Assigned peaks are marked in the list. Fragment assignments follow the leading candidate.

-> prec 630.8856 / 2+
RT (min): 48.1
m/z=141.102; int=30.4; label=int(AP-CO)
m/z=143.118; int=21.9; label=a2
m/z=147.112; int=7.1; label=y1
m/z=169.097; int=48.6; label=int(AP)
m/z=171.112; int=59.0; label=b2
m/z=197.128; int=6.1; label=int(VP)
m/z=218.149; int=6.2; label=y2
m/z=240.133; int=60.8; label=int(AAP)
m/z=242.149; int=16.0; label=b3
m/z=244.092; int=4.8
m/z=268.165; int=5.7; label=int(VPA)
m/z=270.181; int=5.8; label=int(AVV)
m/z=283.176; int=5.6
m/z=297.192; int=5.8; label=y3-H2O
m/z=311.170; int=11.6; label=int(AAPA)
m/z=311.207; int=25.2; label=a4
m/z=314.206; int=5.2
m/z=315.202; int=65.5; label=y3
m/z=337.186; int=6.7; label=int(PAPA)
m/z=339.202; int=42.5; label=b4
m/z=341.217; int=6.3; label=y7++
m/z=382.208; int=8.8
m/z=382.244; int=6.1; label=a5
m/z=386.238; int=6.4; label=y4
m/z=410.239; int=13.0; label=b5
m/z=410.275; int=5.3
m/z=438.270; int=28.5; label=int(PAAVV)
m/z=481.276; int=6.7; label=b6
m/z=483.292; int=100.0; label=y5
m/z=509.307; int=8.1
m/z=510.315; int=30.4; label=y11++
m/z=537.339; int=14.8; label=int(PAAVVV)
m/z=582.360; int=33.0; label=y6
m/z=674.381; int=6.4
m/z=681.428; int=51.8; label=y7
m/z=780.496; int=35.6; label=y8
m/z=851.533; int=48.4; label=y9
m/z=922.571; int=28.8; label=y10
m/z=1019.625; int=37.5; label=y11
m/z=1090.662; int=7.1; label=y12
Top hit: VAAPAAVVVPAPAK, probability 0.99
PTMs: none; Molecular formula: C59H101N15O15; Theoretical neutral mass: 1259.7602 Da; Matched intensity: 95%; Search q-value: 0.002; Source protein: Antenna complex alpha/beta subunit domain-containing protein (THSYN_31120, A0A2K8UJJ5); Location: 103-116; Neutral mass: 1259.757 Da; Specificity: one end was not made by the enzyme; Stretches of unproven order: V1-A2

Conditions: The analysed material came from Candidatus Thiodictyon syntrophicum str. Cad16. Recorded for this sample: strain: Cad16T; genome: GCA_002813775.1; material: cells from in situ dialysis bag culture; medium: autotrophic Pfennig's medium II; setting: Lake Cadagno chemocline, in situ. Cleavage enzyme: trypsin. Fragment spectra were generated by HCD and measured on Q Exactive.